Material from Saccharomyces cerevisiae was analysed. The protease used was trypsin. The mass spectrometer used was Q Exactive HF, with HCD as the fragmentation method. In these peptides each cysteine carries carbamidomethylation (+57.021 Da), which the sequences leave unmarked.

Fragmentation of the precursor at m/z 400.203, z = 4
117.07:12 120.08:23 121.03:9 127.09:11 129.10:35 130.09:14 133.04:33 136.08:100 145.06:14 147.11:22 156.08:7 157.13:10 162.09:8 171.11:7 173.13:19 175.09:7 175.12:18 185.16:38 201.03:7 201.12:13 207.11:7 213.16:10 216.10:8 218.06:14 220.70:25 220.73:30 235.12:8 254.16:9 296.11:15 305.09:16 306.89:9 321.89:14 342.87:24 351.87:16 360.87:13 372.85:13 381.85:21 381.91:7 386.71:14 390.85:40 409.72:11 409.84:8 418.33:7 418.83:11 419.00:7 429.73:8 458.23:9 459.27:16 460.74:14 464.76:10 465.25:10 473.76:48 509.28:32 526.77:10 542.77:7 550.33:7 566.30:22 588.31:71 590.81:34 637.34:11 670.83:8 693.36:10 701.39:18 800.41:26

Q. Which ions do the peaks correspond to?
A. 147.11 = y1, 509.28 = y5, 693.36 = y7, 473.76 = y9++, 590.81 = y11++, 670.83 = y12++, 201.12 = b2, 129.10 = y1-H2O, 130.09 = y1-NH3, 464.76 = y9-H2O++, 465.25 = y9-NH3++, 173.13 = a2, 216.10 = internal-SAG, 305.09 = internal-SGC, 566.30 = internal-PRPSAG, 133.04 = imm(C(cam)), 136.08 = imm(Y)

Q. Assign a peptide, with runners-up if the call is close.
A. LSGCYAPRPSAGPHK
Match confidence: confident, 99%